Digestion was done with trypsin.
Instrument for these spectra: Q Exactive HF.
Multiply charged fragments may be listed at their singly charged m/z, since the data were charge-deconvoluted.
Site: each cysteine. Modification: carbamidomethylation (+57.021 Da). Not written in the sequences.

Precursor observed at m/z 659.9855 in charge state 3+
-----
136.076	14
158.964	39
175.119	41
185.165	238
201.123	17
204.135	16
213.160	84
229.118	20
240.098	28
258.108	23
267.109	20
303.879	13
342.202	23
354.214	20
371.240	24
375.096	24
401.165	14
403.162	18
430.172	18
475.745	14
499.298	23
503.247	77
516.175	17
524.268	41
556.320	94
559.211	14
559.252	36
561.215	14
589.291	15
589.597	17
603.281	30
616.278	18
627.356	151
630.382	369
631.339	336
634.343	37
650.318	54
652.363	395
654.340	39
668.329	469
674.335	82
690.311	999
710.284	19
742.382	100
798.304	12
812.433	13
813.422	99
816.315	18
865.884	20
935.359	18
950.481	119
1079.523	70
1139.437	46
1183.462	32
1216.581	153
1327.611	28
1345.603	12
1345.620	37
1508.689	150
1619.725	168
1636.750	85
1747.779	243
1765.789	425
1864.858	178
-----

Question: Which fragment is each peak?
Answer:
m/z 175.12: y1 +R
m/z 371.24: y3 +PV
m/z 499.30: y5 +GA
m/z 556.32: y6 +G
m/z 627.36: y7 +A
m/z 742.38: y8 +N[Deamidated]
m/z 813.42: y9 +A
m/z 950.48: y10 +H
m/z 475.75: y10²⁺
m/z 1079.52: y11 +E
m/z 1216.58: y12 +H
m/z 1345.62: y13 +E
m/z 1508.69: y14 +Y
m/z 1636.75: y15 +Q
m/z 1765.79: y16 +E
m/z 1864.86: y17 +V
m/z 213.16: b2 +IV
m/z 342.20: b3 +E
m/z 354.21: y3-NH3
m/z 1327.61: y13-H2O
m/z 1619.73: y15-NH3
m/z 1747.78: y16-H2O
m/z 185.17: a2
m/z 201.12: VE-CO internal
m/z 229.12: VE internal
m/z 240.10: EQ-H2O internal
m/z 258.11: EQ internal
m/z 267.11: EH internal
m/z 430.17: YEH internal
m/z 559.21: YEHE internal
m/z 136.08: immonium Y

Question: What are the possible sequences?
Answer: IVEQYEHEHAN[Deamidated]AGGAPVR, probability 99%

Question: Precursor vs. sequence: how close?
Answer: Calculated m/z: 659.9853; error: +0.3 ppm.